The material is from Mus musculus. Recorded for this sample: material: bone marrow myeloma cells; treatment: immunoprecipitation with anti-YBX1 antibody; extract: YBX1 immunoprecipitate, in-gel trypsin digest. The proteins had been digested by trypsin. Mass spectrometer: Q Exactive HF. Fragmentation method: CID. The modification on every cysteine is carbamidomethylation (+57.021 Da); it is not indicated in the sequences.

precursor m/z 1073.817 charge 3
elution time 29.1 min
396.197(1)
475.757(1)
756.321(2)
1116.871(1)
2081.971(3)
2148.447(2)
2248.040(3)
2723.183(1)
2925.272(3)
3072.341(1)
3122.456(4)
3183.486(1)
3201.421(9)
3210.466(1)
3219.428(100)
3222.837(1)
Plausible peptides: {"FFTTGSDSESESSLSGEELVTKPVS(ph)GNYGK": "15%", "FFTTGSDSESESSLSGEELVTKPVSGNY(ph)GK": "10%", "FFTTGSDSESESSLS(ph)GEELVTKPVSGNYGK": "5%", "FFTTGSDSESESSLSGEELVT(ph)KPVSGNYGK": "5%"}
The site of the modification is ambiguous.
Interpreted peaks for the leading candidate: [(396.20, "b3"), (756.32, "b7"), (2248.04, "y21"), (2723.18, "y26"), (2925.27, "y28"), (3072.34, "y29"), (3219.43, "parent")]